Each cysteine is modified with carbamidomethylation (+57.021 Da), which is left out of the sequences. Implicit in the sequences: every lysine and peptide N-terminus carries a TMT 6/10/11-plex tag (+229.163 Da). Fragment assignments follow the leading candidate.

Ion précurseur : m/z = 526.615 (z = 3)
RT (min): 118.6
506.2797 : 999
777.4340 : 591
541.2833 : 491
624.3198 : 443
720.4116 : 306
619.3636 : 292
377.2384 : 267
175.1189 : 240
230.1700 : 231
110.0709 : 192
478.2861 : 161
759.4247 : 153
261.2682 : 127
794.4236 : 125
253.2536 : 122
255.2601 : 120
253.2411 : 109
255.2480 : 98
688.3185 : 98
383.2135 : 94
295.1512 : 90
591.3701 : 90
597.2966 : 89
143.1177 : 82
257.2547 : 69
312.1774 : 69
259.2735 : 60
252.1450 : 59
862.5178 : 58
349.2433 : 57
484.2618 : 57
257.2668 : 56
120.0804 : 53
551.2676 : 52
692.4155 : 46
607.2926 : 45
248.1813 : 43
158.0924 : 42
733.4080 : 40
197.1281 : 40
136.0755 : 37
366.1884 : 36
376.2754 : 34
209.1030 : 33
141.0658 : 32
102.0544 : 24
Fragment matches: immonium E 102.0544 | immonium H 110.0709 | immonium F 120.0804 | y1-NH3 158.0924 | y1 175.1189 | internal AH 209.1030 | intact tag 230.1700 | y2-NH3 295.1512 | y2 312.1774 | a1 349.2433 | y3-NH3 366.1884 | b1 377.2384 | y3 383.2135 | a2 478.2861 | y4 484.2618 | b2 506.2797 | y5 541.2833 | a3 591.3701 | b3 619.3636 | y6-CH4SO 624.3198 | y6 688.3185 | a4 692.4155 | b4 720.4116 | b5-H2O 759.4247 | b5 777.4340 | y8-CH4SO 794.4236
Rank 1: FEITGIM[+15.9949]GTAHR
Est. probability: 99%
Lower-ranked matches: none close
Mods: oxidation on M7; Chemical formula: C66[13C]4H113N18[15N]O20S; Theoretical neutral mass: 1576.8235 Da; Bonds covered: 11 of 11; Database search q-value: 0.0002; Order not shown by the fragments: none

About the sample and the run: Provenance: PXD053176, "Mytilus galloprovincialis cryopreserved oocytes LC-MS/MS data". In terms of species, the sample is from Mytilus galloprovincialis. Experimental condition: material: oocytes; multiplexed conditions: seawater control, DMSO 1.5 M, ethylene glycol 1.5 M, each cryoprotectant with flash freezing or monitored slow freezing; fraction: 7. The protein sample was treated with trypsin for digestion. The data come from LTQ Orbitrap Elite.